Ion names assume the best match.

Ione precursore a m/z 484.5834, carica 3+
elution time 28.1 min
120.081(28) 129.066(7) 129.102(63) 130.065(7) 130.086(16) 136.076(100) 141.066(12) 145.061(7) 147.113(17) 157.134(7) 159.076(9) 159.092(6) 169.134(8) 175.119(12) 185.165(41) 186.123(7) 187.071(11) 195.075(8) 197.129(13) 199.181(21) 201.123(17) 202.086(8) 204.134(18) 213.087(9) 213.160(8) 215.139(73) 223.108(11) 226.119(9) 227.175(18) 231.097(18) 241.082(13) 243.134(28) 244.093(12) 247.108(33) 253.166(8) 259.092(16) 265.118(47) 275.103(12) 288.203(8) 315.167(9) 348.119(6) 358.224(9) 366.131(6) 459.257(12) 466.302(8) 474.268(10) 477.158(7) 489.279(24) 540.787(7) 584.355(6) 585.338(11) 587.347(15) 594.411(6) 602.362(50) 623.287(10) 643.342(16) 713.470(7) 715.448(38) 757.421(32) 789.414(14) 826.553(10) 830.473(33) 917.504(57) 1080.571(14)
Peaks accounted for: 147.11 (y1), 204.13 (y2), 489.28 (y4), 602.36 (y5), 715.45 (y6), 358.22 (y6(2+)), 830.47 (y7), 917.50 (y8), 459.26 (y8(2+)), 1080.57 (y9), 540.79 (y9(2+)), 243.13 (b2), 129.10 (y1-H2O), 130.09 (y1-NH3), 186.12 (y2-H2O), 315.17 (y3-H2O), 584.36 (y5-H2O), 585.34 (y5-NH3), 215.14 (a2), 159.08 (internal-EG-CO), 187.07 (internal-EG), 199.18 (internal-IL-CO), 227.18 (internal-IL), 231.10 (internal-EE-CO), 241.08 (internal-EE-H2O), 259.09 (internal-EE), 348.12 (internal-YSD-H2O), 366.13 (internal-YSD), 136.08 (Imm-Y)
Best hit: LEEYSDILREGK
Est. probability: 0.99
Calculated monoisotopic mass: 1450.7304 Da; Explained intensity: 60%; Bond coverage: 9 of 11; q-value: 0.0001; Protein match: Small ribosomal subunit protein uS5 (AA0117_g2413, A0A177E3F8); Position in protein: 247-258; Residues the ladder does not order: L1-E2, R9-E10

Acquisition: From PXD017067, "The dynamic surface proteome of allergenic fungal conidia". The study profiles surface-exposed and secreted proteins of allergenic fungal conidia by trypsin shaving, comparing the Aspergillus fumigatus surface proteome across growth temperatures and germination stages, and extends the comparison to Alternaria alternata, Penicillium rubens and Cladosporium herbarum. Conditions of this sample: organism: Alternaria alternata; material: resting conidia. Proteins were subjected to digestion with trypsin. Data were collected on Q Exactive.